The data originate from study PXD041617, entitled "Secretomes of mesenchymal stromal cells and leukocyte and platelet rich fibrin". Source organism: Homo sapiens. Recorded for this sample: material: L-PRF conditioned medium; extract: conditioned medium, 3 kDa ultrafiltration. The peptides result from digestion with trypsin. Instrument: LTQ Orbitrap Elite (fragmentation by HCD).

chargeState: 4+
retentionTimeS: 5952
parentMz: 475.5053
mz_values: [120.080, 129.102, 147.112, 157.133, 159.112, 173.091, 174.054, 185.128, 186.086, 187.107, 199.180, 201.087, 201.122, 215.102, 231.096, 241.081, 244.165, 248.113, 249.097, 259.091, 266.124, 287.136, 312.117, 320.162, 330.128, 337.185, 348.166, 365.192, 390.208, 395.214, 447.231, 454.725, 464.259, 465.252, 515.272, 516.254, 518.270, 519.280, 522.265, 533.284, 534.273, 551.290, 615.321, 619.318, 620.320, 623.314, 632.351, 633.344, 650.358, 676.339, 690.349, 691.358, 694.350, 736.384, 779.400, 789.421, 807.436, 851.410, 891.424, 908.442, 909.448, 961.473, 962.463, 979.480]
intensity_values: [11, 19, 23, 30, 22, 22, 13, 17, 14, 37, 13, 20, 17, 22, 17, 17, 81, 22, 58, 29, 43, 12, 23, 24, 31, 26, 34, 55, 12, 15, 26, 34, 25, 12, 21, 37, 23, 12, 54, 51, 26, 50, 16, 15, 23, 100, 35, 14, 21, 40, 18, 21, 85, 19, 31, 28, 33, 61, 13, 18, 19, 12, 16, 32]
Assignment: QHVVSVEEALLATGQW[Trp->Kynurenin]K (prob. 0.90)
Error: +1.2 ppm; Bond coverage: 14 of 16; Taxon: Homo sapiens; Order not fixed by the main ion series: Q1-H2, G14-Q15
Identified fragments: 147.112 y(1), 337.185 y(2), 522.265 y(4), 623.314 y(5), 694.350 y(6), 807.436 y(7), 266.124 b(2), 365.192 b(3), 464.259 b(4), 551.290 b(5), 650.358 b(6), 779.400 b(7), 390.208 b(7)++, 908.442 b(8), 454.725 b(8)++, 979.480 b(9), 129.102 y(1)-H2O, 320.162 y(2)-NH3, 676.339 y(6)-H2O, 789.421 y(7)-H2O, 395.214 y(7)-H2O++, 248.113 b(2)-H2O, 249.097 b(2)-NH3, 348.166 b(3)-NH3, 447.231 b(4)-NH3, 533.284 b(5)-H2O, 632.351 b(6)-H2O, 891.424 b(8)-NH3, 961.473 b(9)-H2O, 157.133 internal AL-CO, 159.112 internal VS-CO, 173.091 internal AT, 185.128 internal AL, 186.086 internal GQ, 187.107 internal VS, 201.087 internal EA, 231.096 internal EE-CO, 241.081 internal EE-H2O, 259.091 internal EE, 287.136 internal TGQ, 312.117 internal EEA-H2O, 330.128 internal EEA, 909.448 b(8) isotope